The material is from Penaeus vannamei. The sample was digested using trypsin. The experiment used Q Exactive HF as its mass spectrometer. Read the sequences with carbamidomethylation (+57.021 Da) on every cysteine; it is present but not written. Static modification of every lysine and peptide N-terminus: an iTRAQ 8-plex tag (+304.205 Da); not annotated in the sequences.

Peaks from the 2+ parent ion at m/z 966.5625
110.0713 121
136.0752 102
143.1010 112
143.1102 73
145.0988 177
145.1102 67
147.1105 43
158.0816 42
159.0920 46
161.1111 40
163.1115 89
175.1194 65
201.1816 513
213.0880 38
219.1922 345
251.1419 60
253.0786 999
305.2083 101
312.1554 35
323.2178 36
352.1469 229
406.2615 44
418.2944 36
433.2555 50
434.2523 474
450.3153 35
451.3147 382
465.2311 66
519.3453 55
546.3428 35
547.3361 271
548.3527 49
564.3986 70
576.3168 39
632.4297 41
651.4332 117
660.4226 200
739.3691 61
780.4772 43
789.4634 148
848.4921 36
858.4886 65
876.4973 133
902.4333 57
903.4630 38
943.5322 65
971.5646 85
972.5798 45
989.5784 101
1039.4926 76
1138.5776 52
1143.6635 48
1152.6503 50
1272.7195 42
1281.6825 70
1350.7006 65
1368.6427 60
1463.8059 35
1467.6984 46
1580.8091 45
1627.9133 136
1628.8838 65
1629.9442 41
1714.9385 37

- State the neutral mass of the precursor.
  1931.110 Da; that is (m/z − 1.00728) times 2.

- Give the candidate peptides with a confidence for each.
  #1 ELLESLYESIK (0.99)

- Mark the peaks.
  434.25 -> b1, 451.31 -> y1, 547.34 -> b2, 660.42 -> b3, 789.46 -> b4, 876.50 -> b5, 651.43 -> y3, 136.08 -> imm. Y, 989.58 -> b6, 971.56 -> b6-H2O, 564.40 -> y2, 1281.68 -> b8, 943.53 -> y5, 858.49 -> b5-H2O, 1350.70 -> b9-H2O, 519.35 -> a2, 1152.65 -> b7, 1143.66 -> y7, 406.26 -> a1, 780.48 -> y4, 1272.72 -> y8, 632.43 -> a3, 1463.81 -> b10-H2O

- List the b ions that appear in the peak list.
  b1, b2, b3, b4, b5, b6, b7 and b8.

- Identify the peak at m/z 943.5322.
  That's y5 at m/z 943.5322, in other words the last 5 residues (YESIK), charge 1+.

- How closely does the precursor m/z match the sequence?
  Calculated m/z: 966.5611; error: +1.4 ppm.

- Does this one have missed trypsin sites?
  None present.